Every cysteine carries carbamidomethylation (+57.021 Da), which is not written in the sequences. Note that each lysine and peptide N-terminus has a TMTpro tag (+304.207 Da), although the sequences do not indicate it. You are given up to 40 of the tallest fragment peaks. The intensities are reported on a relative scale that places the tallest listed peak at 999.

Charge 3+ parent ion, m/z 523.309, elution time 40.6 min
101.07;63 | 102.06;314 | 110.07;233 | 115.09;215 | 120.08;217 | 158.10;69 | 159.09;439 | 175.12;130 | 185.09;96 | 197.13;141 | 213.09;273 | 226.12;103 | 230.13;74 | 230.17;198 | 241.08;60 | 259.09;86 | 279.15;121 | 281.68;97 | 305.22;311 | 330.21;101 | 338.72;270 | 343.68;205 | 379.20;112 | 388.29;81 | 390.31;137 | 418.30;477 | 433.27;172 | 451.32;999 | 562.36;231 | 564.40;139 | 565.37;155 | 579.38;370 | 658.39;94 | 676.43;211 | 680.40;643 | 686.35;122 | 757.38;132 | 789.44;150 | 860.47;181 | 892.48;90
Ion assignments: [(101.07, "imm(Q)"), (120.08, "imm(F)"), (185.09, "int(DP-CO)"), (213.09, "int(DP)"), (226.12, "int(PQ)"), (281.68, "y2-NH3++"), (305.22, "intact tag"), (330.21, "y3-NH3++"), (338.72, "y3++"), (390.31, "a1"), (418.30, "b1"), (451.32, "y1"), (562.36, "y2-NH3"), (565.37, "b2"), (579.38, "y2"), (676.43, "y3"), (680.40, "b3"), (892.48, "b5")]
Peptide matches:
1. LFDPDPQK | 98%
Modifications: only the fixed ones | Molecular formula: C60[13C]14H116N12[15N]4O20 | Matched intensity: 58% | Backbone bonds with an ion: 6 of 7 | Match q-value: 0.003 | Protein: Armadillo repeat-containing protein 8 (Armc8, Q9DBR3)

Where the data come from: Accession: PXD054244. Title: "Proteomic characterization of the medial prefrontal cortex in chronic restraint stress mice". Taxon: Mus musculus. Sample conditions: material: medial prefrontal cortex. Digestion protease: trypsin. The spectra were recorded on Orbitrap Fusion Lumos.